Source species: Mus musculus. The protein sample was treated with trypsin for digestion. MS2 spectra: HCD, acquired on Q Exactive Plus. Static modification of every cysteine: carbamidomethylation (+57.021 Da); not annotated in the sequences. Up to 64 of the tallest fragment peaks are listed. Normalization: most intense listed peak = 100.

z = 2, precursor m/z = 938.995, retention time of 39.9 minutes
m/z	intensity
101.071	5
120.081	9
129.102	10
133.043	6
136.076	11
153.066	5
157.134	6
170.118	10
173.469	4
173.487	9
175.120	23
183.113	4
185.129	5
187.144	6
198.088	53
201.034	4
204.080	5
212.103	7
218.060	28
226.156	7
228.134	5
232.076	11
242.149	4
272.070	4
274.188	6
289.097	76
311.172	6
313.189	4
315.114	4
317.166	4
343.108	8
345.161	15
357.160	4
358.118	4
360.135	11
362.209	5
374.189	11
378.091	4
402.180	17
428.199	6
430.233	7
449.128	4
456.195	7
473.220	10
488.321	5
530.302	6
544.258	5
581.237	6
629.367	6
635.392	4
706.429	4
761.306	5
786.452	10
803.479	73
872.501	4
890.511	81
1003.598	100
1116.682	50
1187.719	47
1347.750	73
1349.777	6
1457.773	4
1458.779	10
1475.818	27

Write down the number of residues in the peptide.
Its length is 16 residues.

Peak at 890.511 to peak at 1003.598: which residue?
Gap of 113.087 observed, consistent with residue mass 113.084 for leucine or isoleucine (L/I).

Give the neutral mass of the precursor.
Taking the proton mass 1.00728 off the m/z and then multiplying by 2 gives 1875.975 Da.

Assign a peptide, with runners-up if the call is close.
- GCALQCAILSPAFK[+86.0368]VR: highly likely

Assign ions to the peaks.
101.071 imm Q | 120.081 imm F | 133.043 imm C(cam) | 157.134 internal-AL-CO | 175.120 y1 | 185.129 internal-AL | 204.080 internal-CA-CO | 218.060 b2 | 232.076 internal-CA | 242.149 internal-LQ | 274.188 y2 | 289.097 b3 | 313.189 internal-ALQ | 345.161 internal-CAL | 360.135 internal-QCA | 362.209 internal-FK[+86.0368] | 374.189 a4 | 402.180 b4 | 473.220 internal-CALQ | 488.321 y3 | 530.302 internal-PAFK[+86.0368] | 629.367 internal-PAFK[+86.0368]V | 635.392 y4 | 706.429 y5 | 761.306 b7 | 786.452 y6-NH3 | 803.479 y6 | 872.501 y7-H2O | 890.511 y7 | 1003.598 y8 | 1116.682 y9 | 1187.719 y10 | 1347.750 y11 | 1458.779 y12-NH3 | 1475.818 y12

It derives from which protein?
Heat shock 70 kDa protein 4L (Hspa4l, P48722), residues 375 to 390; it is shared, with other genes numbering 2.